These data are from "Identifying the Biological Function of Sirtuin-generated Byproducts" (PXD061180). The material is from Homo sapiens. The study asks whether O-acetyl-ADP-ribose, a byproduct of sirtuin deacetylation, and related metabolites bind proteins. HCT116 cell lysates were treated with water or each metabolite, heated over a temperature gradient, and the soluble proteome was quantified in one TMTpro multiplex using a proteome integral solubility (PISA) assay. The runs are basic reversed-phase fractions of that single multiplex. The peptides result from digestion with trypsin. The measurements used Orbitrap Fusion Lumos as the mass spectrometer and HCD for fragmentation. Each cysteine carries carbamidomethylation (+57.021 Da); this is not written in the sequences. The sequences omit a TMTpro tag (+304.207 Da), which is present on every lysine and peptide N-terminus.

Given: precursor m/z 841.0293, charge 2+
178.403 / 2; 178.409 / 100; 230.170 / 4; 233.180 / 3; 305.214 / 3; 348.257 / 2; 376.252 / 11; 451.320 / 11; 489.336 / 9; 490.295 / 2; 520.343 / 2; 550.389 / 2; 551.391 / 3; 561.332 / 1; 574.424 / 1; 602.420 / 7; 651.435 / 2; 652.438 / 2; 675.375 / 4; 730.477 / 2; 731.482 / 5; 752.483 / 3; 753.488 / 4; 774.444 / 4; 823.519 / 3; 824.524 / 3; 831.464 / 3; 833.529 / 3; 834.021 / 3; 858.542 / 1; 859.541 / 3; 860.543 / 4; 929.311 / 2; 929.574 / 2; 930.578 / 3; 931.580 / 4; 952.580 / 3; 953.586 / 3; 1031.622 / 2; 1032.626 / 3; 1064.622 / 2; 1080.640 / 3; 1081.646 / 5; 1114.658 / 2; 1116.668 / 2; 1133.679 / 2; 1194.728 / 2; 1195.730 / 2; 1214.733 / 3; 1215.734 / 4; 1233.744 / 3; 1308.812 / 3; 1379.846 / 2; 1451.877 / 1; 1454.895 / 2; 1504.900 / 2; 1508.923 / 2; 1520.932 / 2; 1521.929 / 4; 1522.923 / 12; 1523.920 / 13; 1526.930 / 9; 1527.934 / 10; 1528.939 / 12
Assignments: y(1) 451.320, y(2) 550.389, y(3) 651.435, y(4) 752.483, y(5) 823.519, b(1) 376.252, b(2) 489.336, b(3) 602.420, b(4) 730.477, b(5) 858.542, b(6) 929.574, a(1) 348.257, a(3) 574.424, cleaved tag 305.214
Matches: {"ALIQQATTVK": "99%"}
Calculated monoisotopic mass: 1680.0431 Da | Mass error: +0.6 ppm | Bonds covered: 9 of 9 | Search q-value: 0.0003 | Protein: Large ribosomal subunit protein uL6 (RPL9, P32969) | Position in protein: 159-168 | Organism: Homo sapiens | Termini: one end was not made by the enzyme | Residues the ladder does not order: none